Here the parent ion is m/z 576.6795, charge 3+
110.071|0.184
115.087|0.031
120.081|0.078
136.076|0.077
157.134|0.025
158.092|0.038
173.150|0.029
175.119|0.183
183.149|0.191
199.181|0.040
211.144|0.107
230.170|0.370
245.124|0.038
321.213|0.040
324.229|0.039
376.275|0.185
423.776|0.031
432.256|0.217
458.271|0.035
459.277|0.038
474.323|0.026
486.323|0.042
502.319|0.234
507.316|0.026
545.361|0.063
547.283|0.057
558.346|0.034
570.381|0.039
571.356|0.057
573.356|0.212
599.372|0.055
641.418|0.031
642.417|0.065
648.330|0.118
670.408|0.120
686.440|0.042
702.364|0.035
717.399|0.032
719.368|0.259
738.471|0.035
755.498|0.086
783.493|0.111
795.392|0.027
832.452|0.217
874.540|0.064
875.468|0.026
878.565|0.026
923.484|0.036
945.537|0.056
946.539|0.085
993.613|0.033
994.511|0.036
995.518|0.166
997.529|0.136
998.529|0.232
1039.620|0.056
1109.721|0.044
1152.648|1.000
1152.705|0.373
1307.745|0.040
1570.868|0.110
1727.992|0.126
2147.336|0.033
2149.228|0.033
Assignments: 230.170 tag ion, 719.368 y7, 502.319 b3, 432.256 y4, 832.452 y8, 573.356 b4, 175.119 y1, 670.408 b5, 648.330 y6, 783.493 b6, 755.498 a6, 642.417 a5, 545.361 a4, 547.283 y5, 945.537 y9, 486.323 internal GK[TMT6plex]A, 324.229 internal PIL, 245.124 y2-NH3, 158.092 y1-NH3, 878.565 b7-H2O, 474.323 a3
First choice: SGK[TMT6plex]APILIATDVASR
Reliability: 0.99
Close rivals: none found
PTMs: a TMT 6/10/11-plex tag on K3 | Calculated monoisotopic mass: 1727.0144 Da | Error: +1.3 ppm | Share of listed intensity explained: 38% | Backbone bonds with an ion: 10 of 14 | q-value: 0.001 | Source protein: Probable ATP-dependent RNA helicase DDX17 (DDX17, Q92841) | Protein's organism: Homo sapiens | Measured neutral mass: 1727.017 Da

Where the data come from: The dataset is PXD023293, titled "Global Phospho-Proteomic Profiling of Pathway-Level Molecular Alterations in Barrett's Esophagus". The sample under study is from Homo sapiens. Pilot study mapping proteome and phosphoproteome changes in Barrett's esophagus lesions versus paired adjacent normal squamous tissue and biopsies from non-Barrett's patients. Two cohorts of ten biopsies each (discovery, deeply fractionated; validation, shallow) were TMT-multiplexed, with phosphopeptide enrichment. Sample details: material: esophageal biopsy; multiplexed: Barrett's esophagus, paired adjacent normal and non-Barrett's control biopsies. Enzymatic digestion was performed using trypsin. The instrument in this experiment was Q Exactive HF-X. Fragment m/z values are singly charged equivalents where a charge could be assigned, and as recorded otherwise.